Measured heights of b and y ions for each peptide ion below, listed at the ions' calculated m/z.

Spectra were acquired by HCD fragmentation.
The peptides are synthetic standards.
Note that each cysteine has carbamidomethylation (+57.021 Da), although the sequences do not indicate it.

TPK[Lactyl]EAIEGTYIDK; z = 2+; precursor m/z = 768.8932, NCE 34
147.113   60 y1+
199.108   27 b2+
262.140   100 y2+
375.224   32 y3+
399.224   44 b3+
528.266   30 b4+
538.287   32 y4+
599.304   24 b5+
639.335   10 y5+
696.356   45 y6+
712.388   6 b6+
718.369   7 y12++
825.399   32 y7+
841.430   8 b7+
898.452   8 b8+
938.483   29 y8+
1009.520   46 y9+
1138.563   32 y10+

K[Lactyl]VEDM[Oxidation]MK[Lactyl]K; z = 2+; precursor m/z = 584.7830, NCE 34
147.113   37 y1+
300.192   26 b2+
347.229   35 y2+
429.234   9 b3+
478.269   10 y3+
544.261   4 b4+
625.305   17 y4+
691.297   2 b5+
740.332   23 y5+
822.337   3 b6+
869.374   100 y6+
968.443   29 y7+

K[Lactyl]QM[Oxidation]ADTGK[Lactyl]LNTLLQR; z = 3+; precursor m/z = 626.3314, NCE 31
175.119   39 y1+
238.612   1 b3++
303.178   16 y2+
329.182   28 b2+
372.722   1 y6++
410.679   1 b7++
416.262   39 y3+
476.217   12 b3+
510.737   6 b8++
529.346   27 y4+
547.254   11 b4+
624.300   1 b10++
662.281   12 b5+
674.824   2 b11++
701.388   100 y12++
731.366   5 b12++
744.436   67 y6+
763.329   6 b6+
820.351   14 b7+
851.938   1 b14++
857.520   36 y7+
1020.467   13 b8+
1057.636   2 y8+
1215.706   1 y10+
1247.594   2 b10+

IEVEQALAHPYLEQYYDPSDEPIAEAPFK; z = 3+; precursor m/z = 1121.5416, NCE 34
147.113   8 y1+
243.134   89 b2+
294.181   15 y2+
342.202   18 b3+
391.234   63 y3+
436.747   4 y8++
462.271   46 y4+
471.245   10 b4+
591.314   21 y5+
599.304   8 b5+
650.825   15 y12++
662.351   31 y6+
670.341   17 b6+
775.435   5 y7+
783.425   6 b7+
811.415   5 b14++
854.462   13 b8+
872.488   78 y8+
991.521   34 b9+
1001.530   23 y9+
1116.557   21 y10+
1203.589   22 y11+
1251.637   17 b11+
1300.642   100 y12+
1364.721   10 b12+
1415.669   32 y13+
1493.763   20 b13+
1578.732   14 y14+
1621.822   15 b14+
1784.885   7 b15+
1947.949   4 b16+

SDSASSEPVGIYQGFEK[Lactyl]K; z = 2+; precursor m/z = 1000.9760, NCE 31
147.113   10 y1+
203.066   3 b2+
290.098   17 b3+
347.229   22 y2+
361.135   13 b4+
448.167   8 b5+
476.271   5 y3+
535.199   2 b6+
571.298   4 y9++
623.340   3 y4+
664.242   12 b7+
669.359   11 y11++
680.361   24 y5+
761.295   1 b8+
808.420   9 y6+
860.363   3 b9+
917.385   3 b10+
971.483   46 y7+
1084.567   7 y8+
1141.589   45 y9+
1240.657   3 y10+
1337.710   100 y11+
1466.753   13 y12+
1553.785   8 y13+

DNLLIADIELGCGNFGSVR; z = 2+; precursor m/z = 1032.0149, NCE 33
175.119   15 y1+
230.077   74 b2+
274.187   3 y2+
343.161   100 b3+
361.219   3 y3+
418.241   8 y4+
456.245   41 b4+
565.309   7 y5+
569.329   11 b5+
640.366   5 b6+
679.352   5 y6+
736.374   13 y7+
755.393   3 b7+
896.404   15 y8+
953.426   59 y9+
997.520   3 b9+
1066.510   33 y10+
1195.552   42 y11+
1308.636   29 y12+
1423.663   30 y13+
1494.701   57 y14+
1607.785   24 y15+
1720.869   3 y16+

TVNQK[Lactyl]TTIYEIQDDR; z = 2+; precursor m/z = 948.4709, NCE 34
175.119   100 y1+
201.123   21 b2+
290.146   15 y2+
315.166   34 b3+
526.256   19 y8++
533.231   25 y4+
646.315   22 y5+
775.358   16 y6+
938.421   44 y7+
1051.505   28 y8+
1121.584   18 b9+
1152.553   27 y9+
1253.601   35 y10+
1453.717   20 y11+

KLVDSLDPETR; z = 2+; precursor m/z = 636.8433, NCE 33
175.119   23 y1+
242.186   10 b2+
272.160   5 b5++
276.167   19 y2+
341.255   8 b3+
456.282   4 b4+
502.262   100 y4+
617.289   7 y5+
730.373   6 y6+
771.425   15 b7+
817.405   25 y7+
932.432   29 y8+
997.520   3 b9+
1031.500   44 y9+
1144.584   20 y10+

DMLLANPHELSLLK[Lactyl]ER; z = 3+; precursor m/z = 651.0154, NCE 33
175.119   21 y1+
247.075   94 b2+
304.162   5 y2+
360.159   31 b3+
473.243   4 b4+
504.278   12 y3+
598.835   62 y9++
617.362   17 y4+
647.362   100 y10++
704.383   9 y11++
730.446   12 y5+
739.902   40 y12++
796.444   48 y13++
817.478   44 y6+
852.986   29 y14++
930.562   55 y7+
1059.604   77 y8+
1196.663   24 y9+
1293.716   42 y10+
1407.759   4 y11+
1478.796   2 y12+

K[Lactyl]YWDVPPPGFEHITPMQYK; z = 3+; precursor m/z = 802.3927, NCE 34
147.113   45 y1+
310.176   38 y2+
364.187   64 b2+
438.235   13 y3+
550.266   26 b3+
665.293   56 b4+
666.328   52 y5+
724.356   34 y12++
764.361   16 b5+
767.376   31 y6+
772.882   97 y13++
819.901   31 b13++
821.408   100 y14++
861.414   11 b6+
870.425   8 b14++
880.460   14 y7+
958.467   13 b7+
1017.519   22 y8+
1350.651   9 y11+
1447.704   48 y12+
1544.757   22 y13+
1638.795   39 b13+
1641.809   10 y14+